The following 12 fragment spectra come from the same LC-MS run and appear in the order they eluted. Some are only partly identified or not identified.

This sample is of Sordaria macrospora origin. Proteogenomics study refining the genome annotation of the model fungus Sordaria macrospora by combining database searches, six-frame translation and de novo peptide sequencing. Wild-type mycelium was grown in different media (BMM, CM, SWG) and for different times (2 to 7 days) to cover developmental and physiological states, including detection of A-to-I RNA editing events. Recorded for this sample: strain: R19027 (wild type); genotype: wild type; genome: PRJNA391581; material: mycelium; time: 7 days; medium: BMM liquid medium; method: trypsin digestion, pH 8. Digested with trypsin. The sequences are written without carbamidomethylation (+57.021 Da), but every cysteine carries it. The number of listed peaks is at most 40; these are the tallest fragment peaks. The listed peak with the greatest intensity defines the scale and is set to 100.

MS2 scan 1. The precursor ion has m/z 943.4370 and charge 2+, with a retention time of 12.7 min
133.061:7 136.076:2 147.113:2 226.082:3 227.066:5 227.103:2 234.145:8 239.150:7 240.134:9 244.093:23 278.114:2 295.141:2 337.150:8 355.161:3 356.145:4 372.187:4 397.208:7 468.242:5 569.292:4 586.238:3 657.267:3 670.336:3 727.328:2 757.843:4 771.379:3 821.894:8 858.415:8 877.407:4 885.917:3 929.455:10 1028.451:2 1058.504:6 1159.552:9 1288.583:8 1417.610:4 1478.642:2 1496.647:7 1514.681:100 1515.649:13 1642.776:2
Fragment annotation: no assignments
Best candidate: no peptide assigned

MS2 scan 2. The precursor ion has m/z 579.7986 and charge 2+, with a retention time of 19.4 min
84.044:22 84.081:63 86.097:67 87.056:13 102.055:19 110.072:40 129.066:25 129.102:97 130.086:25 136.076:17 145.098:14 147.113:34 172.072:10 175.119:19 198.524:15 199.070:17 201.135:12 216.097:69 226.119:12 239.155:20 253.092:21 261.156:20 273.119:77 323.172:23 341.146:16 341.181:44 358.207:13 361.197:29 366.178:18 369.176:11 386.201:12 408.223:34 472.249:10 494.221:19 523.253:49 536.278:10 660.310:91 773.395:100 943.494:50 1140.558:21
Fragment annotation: no assignments
Best candidate: no reliable match

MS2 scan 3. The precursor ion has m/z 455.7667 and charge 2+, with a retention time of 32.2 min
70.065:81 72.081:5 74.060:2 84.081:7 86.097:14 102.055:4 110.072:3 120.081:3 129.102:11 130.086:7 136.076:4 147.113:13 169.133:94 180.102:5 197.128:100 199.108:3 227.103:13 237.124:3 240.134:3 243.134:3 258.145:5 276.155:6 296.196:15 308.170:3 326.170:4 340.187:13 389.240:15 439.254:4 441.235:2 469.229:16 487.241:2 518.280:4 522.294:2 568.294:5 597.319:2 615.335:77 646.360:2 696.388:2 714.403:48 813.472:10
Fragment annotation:
147.11 y1
276.16 y2
389.24 y3
518.28 y4
615.34 y5
308.17 y5 2+
714.40 y6
813.47 y7
197.13 b2
296.20 b3
522.29 b5
129.10 y1-H2O
130.09 y1-NH3
258.15 y2-H2O
597.32 y5-H2O
696.39 y6-H2O
169.13 a2
199.11 internal-PE-CO
227.10 internal-PE
243.13 internal-EL
326.17 internal-VPE
340.19 internal-PEL
439.25 internal-VPEL
469.23 internal-PELE
70.07 imm. P
72.08 imm. V
84.08 imm. K-NH3
86.10 imm. L/I
102.06 imm. E
Best candidate: PVVPELEK (90%)
Monoisotopic mass: 909.5171 Da
Mass error: +1.9 ppm
Bonds covered: 7 of 7
Order taken from the database: none

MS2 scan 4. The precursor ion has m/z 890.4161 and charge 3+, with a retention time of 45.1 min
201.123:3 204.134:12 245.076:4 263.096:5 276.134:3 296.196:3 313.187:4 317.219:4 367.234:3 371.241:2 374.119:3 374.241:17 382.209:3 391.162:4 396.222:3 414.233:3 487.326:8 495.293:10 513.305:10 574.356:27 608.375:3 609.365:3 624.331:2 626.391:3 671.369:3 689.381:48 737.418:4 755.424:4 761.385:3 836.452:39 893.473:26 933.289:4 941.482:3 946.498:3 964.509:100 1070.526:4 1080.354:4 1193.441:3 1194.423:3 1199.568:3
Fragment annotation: no assignments
Best candidate: no reliable match

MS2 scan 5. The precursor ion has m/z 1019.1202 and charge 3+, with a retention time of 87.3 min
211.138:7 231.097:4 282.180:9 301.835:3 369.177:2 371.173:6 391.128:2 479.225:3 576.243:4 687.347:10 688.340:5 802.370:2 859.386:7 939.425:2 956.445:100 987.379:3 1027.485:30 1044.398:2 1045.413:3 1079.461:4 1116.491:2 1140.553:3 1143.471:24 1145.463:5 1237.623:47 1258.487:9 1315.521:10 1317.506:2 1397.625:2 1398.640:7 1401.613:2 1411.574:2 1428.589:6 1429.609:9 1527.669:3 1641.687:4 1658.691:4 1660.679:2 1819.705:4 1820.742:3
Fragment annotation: no assignments
Best candidate: unidentified

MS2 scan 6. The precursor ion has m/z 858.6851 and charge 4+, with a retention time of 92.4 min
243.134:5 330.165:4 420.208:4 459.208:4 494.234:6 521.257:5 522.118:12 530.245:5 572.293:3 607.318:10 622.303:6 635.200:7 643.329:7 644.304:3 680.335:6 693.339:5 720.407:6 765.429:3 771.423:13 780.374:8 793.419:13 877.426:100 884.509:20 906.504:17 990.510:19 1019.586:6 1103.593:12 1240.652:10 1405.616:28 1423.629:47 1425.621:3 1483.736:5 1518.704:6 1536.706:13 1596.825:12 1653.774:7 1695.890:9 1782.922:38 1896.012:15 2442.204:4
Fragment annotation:
420.21 y3
990.51 y7
243.13 b2
793.42 b7
2442.20 b21
765.43 a7
Best candidate: LETIQHAVDQLNLEQYVNLGYWVERMNR (35%)

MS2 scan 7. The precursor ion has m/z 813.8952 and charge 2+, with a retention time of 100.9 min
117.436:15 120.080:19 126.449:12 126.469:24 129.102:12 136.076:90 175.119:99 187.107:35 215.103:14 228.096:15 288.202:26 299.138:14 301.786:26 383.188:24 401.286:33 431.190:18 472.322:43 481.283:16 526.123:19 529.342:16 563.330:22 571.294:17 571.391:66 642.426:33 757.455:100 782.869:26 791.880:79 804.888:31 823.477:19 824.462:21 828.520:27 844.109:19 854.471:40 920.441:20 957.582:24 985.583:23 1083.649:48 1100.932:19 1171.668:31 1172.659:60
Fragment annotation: no assignments
Best candidate: no reliable match

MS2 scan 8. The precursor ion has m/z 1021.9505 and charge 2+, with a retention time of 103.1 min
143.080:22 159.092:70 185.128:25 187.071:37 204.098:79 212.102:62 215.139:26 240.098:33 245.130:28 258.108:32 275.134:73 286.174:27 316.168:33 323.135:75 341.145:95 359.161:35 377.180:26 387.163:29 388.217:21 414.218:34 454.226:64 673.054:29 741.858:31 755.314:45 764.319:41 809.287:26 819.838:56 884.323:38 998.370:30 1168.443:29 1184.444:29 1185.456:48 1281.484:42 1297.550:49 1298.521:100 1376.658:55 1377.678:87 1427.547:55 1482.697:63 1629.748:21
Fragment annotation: no assignments
Best candidate: none found

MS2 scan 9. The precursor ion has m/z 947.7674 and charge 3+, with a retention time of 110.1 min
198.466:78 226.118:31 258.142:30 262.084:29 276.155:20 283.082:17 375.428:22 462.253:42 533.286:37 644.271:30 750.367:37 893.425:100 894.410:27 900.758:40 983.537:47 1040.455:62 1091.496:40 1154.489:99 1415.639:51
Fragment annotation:
276.16 y2
462.25 y4
533.29 y5
893.43 y9
1040.46 y10
1154.49 y11
258.14 y2-H2O
262.08 internal-NM[+15.9949]
Best candidate: LDETFSWFGGLSSFLNM[+15.9949]GSSEASVEK (60%)

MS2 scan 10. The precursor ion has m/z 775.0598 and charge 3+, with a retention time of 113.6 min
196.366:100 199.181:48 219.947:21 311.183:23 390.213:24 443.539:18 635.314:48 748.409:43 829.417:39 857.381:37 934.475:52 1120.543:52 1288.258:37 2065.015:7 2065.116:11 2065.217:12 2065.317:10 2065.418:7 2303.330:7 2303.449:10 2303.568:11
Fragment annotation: no assignments
Best candidate: unknown

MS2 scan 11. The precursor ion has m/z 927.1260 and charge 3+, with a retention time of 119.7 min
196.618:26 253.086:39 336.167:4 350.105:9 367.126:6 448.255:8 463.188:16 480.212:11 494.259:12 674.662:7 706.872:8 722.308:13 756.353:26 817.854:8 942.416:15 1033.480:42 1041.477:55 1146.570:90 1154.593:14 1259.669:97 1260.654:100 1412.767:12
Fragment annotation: no assignments
Best candidate: unknown

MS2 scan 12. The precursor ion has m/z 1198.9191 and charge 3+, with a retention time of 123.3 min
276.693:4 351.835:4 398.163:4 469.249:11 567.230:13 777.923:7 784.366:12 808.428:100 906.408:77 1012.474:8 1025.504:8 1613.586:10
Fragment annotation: no assignments
Best candidate: unknown